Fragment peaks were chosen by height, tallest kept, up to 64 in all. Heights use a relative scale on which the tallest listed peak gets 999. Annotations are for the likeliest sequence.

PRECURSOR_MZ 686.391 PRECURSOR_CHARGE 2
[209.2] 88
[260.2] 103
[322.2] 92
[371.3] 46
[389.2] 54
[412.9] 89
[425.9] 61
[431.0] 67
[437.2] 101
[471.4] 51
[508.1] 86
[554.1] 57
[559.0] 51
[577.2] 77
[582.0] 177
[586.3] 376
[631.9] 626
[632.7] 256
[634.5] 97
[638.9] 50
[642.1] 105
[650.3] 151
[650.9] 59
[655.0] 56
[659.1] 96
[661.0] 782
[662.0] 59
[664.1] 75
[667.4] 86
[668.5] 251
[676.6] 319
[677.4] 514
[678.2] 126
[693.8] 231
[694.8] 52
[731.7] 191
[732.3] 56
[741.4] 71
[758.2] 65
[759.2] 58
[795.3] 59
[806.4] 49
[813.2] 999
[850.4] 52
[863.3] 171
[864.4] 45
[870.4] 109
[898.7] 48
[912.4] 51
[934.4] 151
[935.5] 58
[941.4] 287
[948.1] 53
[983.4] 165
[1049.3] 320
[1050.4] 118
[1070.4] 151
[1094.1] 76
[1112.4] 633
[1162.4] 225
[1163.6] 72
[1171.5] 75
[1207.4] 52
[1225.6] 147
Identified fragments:
389.2: y3
412.9: b4-H2O
431.0: b4
471.4: y8++
559.0: b5
586.3: y10++
650.9: y11++
677.4: parent-H2O++
795.3: y7-H2O
813.2: y7
870.4: b8
941.4: y8
983.4: b9
1070.4: y9
1112.4: b10
1171.5: y10
1207.4: b11-H2O
1225.6: b11
Candidate sequences:
1. AETEKPTLIEIK (0.99)
Monoisotopic mass: 1370.7657 Da
Matched intensity: 39%
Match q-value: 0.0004
Neutral mass: 1370.767 Da
Stretches of unproven order: P6-L8

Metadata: Taxon: Trichococcus patagoniensis. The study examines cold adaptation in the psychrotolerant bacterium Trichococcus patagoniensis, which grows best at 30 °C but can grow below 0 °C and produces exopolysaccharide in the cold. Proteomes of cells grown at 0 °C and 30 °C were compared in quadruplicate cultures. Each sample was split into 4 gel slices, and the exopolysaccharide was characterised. Experimental condition: strain: DSM 18806T; material: cells; treatment: growth at 30 °C; extract: French press lysate, in-gel tryptic digest; fraction: gel slice a. The digesting enzyme was trypsin. Fragmentation: CID; instrument: LTQ Orbitrap. MS2 resolution: low (0.5 m/z tolerance).